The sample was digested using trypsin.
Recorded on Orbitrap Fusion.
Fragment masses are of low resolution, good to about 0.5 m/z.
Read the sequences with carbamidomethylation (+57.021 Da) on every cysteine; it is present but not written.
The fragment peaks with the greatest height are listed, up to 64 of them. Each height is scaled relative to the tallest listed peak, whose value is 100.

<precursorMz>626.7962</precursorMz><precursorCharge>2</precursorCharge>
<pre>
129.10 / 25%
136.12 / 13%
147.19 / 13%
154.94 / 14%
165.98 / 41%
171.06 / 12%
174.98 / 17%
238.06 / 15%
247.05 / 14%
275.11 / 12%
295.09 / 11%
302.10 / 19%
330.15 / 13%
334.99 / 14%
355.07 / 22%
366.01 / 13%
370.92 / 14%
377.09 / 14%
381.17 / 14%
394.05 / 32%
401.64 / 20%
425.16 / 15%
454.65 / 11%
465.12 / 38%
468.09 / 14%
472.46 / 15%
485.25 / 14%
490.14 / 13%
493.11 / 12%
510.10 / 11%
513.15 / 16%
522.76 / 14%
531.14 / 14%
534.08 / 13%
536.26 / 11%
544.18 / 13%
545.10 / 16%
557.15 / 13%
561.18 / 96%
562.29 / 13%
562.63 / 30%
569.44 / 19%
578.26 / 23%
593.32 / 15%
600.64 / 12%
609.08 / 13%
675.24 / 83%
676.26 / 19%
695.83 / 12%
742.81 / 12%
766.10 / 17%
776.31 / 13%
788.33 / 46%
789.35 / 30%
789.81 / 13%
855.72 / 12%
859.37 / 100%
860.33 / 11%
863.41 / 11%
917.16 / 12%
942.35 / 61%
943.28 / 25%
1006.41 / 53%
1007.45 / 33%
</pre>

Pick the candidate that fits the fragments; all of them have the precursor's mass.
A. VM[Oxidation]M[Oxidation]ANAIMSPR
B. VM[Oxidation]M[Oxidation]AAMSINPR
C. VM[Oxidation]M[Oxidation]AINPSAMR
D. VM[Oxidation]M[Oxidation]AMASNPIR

C fits best. Matching b and y ions: 9 for A, 8 for B, 11 for C and 7 for D.

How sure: 0.99
Fragment ions: 174.98 = y1, 247.05 = b2, 366.01 = a3, 377.09 = y3, 394.05 = b3, 465.12 = b4, 544.18 = y5-NH3, 561.18 = y5, 562.29 = y5 M+1, 578.26 = b5, 675.24 = y6, 676.26 = y6 M+1, 788.33 = y7, 859.37 = y8, 860.33 = y8 M+1, 1006.41 = y9, 1007.45 = y9 M+1